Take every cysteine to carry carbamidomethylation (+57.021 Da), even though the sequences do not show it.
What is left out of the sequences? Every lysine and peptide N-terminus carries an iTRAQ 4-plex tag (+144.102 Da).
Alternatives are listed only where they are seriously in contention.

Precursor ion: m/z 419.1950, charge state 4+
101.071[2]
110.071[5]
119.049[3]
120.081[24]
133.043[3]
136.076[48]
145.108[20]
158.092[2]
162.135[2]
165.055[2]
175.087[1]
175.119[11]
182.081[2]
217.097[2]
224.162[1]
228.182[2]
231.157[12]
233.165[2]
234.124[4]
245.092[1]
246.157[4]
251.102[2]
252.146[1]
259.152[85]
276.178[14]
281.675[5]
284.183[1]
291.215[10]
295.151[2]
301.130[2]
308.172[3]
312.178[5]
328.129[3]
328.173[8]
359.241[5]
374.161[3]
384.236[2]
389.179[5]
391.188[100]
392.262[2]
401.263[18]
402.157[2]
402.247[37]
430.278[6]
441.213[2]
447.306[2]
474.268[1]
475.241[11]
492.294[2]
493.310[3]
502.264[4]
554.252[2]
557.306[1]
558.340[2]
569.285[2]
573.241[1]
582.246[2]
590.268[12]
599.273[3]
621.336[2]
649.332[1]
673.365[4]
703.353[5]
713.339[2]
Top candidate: NCYQNFLDYHR
Match confidence: firm, 99%
Modified residues: only the fixed ones
Molecular formula: C71[13C]3H104N21[15N]O21S
Calculated monoisotopic mass: 1672.7538 Da
Share of listed intensity explained: 66%
Cleavages seen: 7 of 10
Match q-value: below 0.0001
Protein match: Cytochrome c oxidase subunit 6B2 (Cox6b2, Q80ZN9)
Protein positions: 31-41
Protein's organism: Mus musculus
Order not fixed by the main ion series: C2-Y3, Q4-F6
Explained peaks: 101.071 is Q immonium, 110.071 is H immonium, 120.081 is F immonium, 133.043 is C(cam) immonium, 136.076 is Y immonium, 145.108 is whole tag, 158.092 is y1-NH3, 175.119 is y1, 231.157 is a1, 259.152 is b1, 295.151 is y2-NH3, 301.130 is int(YH), 312.178 is y2, 391.188 is a2, 402.157 is b2-NH3, 475.241 is y3, 554.252 is a3, 573.241 is y4-NH3, 582.246 is b3, 590.268 is y4, 703.353 is y5

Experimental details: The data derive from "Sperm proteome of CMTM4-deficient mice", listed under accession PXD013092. The sample was prepared from Mus musculus. Experimental condition: material: sperm; itraq mix: Cmtm4 knockout and wild type. Proteolysis was carried out with trypsin. Spectrometer: Q Exactive.